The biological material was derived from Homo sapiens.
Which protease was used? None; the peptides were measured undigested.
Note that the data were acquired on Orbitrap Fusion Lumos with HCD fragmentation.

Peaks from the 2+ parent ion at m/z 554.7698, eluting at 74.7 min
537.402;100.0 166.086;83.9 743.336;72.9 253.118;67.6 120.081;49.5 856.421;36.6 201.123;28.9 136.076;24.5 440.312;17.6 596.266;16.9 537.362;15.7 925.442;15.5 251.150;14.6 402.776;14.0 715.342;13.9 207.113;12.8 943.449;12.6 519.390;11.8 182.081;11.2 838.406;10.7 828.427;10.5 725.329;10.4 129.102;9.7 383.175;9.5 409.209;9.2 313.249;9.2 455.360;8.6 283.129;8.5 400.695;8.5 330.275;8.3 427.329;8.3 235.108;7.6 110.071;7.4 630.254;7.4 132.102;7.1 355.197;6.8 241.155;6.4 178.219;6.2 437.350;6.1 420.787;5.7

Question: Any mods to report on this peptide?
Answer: Negative.

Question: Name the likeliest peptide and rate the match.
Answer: LHSEEFLSF (0.99)

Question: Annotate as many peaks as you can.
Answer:
110.071,immonium H
120.081,immonium F
166.086,y1
201.123,int LS
235.108,y2-H2O
251.150,b2
253.118,y2
596.266,b5
715.342,a6
725.329,b6-H2O
743.336,b6
828.427,a7
838.406,b7-H2O
856.421,b7
925.442,b8-H2O
943.449,b8

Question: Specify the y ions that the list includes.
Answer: y1 and y2.

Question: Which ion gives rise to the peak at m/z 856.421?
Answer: m/z 856.421, ion b7, the first 7 residues (LHSEEFL), charge 1+.

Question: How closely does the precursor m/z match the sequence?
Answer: Calculated m/z 554.7691 implies an error of +1.2 ppm.